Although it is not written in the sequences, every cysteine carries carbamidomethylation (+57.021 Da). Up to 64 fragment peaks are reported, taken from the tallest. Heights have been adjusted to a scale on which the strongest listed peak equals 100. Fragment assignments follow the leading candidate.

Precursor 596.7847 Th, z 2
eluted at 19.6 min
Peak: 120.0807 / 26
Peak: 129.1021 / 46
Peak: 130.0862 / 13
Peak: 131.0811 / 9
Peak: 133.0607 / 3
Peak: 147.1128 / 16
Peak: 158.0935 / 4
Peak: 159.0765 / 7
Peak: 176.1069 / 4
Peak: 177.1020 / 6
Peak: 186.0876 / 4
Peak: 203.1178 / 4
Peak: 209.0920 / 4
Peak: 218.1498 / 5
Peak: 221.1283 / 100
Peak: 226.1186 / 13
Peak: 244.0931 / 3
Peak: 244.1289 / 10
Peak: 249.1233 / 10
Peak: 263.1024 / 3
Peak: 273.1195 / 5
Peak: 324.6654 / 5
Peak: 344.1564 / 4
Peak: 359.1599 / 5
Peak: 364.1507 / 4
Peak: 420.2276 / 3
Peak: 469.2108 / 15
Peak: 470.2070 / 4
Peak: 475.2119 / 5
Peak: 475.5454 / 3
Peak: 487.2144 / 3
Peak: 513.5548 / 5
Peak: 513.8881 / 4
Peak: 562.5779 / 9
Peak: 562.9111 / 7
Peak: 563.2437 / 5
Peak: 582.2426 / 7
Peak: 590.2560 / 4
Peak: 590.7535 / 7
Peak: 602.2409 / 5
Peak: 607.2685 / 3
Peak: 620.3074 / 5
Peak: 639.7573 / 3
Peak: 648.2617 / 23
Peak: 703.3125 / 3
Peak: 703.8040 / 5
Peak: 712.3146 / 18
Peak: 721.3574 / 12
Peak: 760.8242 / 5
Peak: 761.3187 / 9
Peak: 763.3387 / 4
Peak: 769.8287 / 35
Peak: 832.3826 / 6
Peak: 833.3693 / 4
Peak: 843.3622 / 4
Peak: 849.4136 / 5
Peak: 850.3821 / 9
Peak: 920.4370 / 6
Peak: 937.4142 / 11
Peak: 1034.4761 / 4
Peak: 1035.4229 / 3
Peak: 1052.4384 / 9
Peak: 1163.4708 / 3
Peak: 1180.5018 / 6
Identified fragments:
  147.1128 y1+ +K
  420.2276 y3+ +CL
  620.3074 y5+ +AE
  721.3574 y6+ +T
  849.4136 y7+ +Q
  159.0765 b2+ +SA
  273.1195 b3+ +N
  344.1564 b4+ +A
  129.1021 y1-H2O+
  130.0862 y1-NH3+
  832.3826 y7-NH3+
  131.0811 a2+
Best match: SANAQTAECLK (0.99)
Molecular formula: C47H81N15O19S; Error: -0.5 ppm; Share of listed intensity explained: 22%; Species: Dicentrarchus labrax; Observed mass: 1191.555 Da

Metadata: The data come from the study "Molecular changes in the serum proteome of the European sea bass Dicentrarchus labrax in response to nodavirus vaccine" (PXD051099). Taxon: Dicentrarchus labrax. Recorded for this sample: material: blood serum. For digestion, trypsin was used. Data were collected on Orbitrap Exploris 480.